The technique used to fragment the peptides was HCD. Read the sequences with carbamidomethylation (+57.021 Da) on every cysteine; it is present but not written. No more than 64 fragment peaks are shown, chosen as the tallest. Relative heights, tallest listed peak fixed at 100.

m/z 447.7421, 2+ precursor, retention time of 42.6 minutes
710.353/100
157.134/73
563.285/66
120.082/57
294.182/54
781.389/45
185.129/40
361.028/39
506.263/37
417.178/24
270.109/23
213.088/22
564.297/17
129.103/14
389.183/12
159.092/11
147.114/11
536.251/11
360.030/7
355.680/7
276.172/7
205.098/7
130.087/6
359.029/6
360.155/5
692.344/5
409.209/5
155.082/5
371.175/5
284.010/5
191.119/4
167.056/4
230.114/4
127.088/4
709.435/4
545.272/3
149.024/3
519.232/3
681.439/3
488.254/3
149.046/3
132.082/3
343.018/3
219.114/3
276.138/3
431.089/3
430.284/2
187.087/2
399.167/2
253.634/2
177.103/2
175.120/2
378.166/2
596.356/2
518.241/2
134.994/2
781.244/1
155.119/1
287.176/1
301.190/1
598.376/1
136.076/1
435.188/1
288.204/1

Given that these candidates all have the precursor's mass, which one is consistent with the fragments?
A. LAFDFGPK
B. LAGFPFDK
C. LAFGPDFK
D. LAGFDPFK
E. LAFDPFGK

Candidate C, LAFGPDFK.

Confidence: very strong, 99%
Peak assignments: y1 at 147.11, y2 at 294.18, y3 at 409.21, y4 at 506.26, y4^2 at 253.63, y5 at 563.29, y6 at 710.35, y6^2 at 355.68, y7 at 781.39, b2 at 185.13, y1-H2O at 129.10, y1-NH3 at 130.09, y2-H2O at 276.17, y4-H2O at 488.25, y5-H2O at 545.27, y6-H2O at 692.34, a2 at 157.13, internal GP-CO at 127.09, internal GP at 155.08, internal FG-CO at 177.10, internal AF-CO at 191.12, internal FG at 205.10, internal PD at 213.09, internal AF at 219.11, internal GPD at 270.11, internal AFG at 276.14, internal PDF at 360.16, internal FGPD at 417.18, F immonium at 120.08